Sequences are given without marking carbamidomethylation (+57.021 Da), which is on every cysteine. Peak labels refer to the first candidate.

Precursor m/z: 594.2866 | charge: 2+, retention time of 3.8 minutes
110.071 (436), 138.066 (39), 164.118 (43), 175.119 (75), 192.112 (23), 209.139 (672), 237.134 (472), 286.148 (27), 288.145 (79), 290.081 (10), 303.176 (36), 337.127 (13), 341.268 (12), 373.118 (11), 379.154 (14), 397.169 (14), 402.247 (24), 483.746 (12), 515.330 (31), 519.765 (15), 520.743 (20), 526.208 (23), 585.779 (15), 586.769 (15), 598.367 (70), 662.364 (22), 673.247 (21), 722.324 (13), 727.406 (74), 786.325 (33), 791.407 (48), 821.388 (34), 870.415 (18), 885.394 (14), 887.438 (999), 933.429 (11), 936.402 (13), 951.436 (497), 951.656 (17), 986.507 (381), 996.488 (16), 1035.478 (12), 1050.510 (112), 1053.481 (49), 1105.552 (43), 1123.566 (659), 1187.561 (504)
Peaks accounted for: immonium H = 110.07, y1 = 175.12, a2 = 209.14, b2 = 237.13, y2-NH3 = 286.15, internal-CE = 290.08, y2 = 303.18, b5²⁺ = 337.13, b3-H2O = 379.15, b3 = 397.17, y3 = 402.25, y4 = 515.33, b4 = 526.21, p-NH3²⁺ = 585.78, y5-CH4SO = 598.37, y5 = 662.36, b5 = 673.25, b6-CH4SO = 722.32, y6-CH4SO = 727.41, b6 = 786.33, y6 = 791.41, b7 = 885.39, y7-CH4SO = 887.44, y7-H2O = 933.43, y7 = 951.44, y8-CH4SO = 986.51, y8 = 1050.51, p = 1187.56
First choice: HVCEM(+15.99)LVQR [99%]
Modified residues: oxidation on M5; Share of listed intensity explained: 81%; Bonds covered: 8 of 8; Neutral mass: 1186.559 Da; Residues whose order the peaks leave open: none

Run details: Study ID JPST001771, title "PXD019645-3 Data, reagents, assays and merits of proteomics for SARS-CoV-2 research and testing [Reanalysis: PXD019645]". Experimental condition: material: cells. Cleaved with trypsin. Instrument: Orbitrap Fusion Lumos.